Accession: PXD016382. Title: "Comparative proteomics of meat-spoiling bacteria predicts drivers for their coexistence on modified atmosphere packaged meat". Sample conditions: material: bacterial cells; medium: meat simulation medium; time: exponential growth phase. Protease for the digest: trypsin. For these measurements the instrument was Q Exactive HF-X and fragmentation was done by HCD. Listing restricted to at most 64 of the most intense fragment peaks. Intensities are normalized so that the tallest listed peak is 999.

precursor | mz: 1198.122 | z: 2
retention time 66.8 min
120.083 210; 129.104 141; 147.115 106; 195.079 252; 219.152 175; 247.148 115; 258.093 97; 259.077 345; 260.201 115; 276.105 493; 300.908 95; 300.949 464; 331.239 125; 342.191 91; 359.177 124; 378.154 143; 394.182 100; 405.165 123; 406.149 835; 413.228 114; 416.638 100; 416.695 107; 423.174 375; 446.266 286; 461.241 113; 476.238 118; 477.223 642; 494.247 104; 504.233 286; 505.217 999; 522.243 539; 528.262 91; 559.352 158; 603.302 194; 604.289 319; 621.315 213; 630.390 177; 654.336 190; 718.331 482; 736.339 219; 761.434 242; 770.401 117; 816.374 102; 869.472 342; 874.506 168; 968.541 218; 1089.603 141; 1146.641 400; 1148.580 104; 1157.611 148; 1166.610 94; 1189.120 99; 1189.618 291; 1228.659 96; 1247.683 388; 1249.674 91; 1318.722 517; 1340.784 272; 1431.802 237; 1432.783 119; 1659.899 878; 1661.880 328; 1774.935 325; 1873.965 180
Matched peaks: [(147.12, "y1"), (260.20, "y2"), (331.24, "y3"), (446.27, "y4"), (559.35, "y5"), (630.39, "y6"), (761.43, "y7"), (874.51, "y8"), (1089.60, "y11"), (1146.64, "y12"), (1247.68, "y13"), (1318.72, "y14"), (1431.80, "y15"), (1659.90, "y17"), (1774.94, "y18"), (276.11, "b2"), (423.17, "b3"), (522.24, "b4"), (621.32, "b5"), (736.34, "b6"), (129.10, "y1-H2O"), (258.09, "b2-H2O"), (259.08, "b2-NH3"), (359.18, "b3-CH4SO"), (405.17, "b3-H2O"), (406.15, "b3-NH3"), (504.23, "b4-H2O"), (505.22, "b4-NH3"), (603.30, "b5-H2O"), (604.29, "b5-NH3"), (718.33, "b6-H2O"), (816.37, "b7-NH3"), (494.25, "a4"), (1189.12, "parent-H2O++"), (1189.62, "parent-NH3++"), (219.15, "FV-CO internal"), (247.15, "FV internal"), (342.19, "PML internal"), (394.18, "M[Oxidation]FV internal"), (413.23, "PMLA internal"), (120.08, "imm. F")]
Match: QM[Oxidation]FVVDPMLATGGSAIMAIDALK
Confidence: very strong, 99%
Elemental formula: C105H175N25O32S3 | Calculated monoisotopic mass: 2394.1997 Da | Backbone bonds with an ion: 18 of 22 | From protein: Uracil phosphoribosyltransferase (upp, A0AAW9K1K4) | Position in protein: 126-148 | Species: Carnobacterium maltaromaticum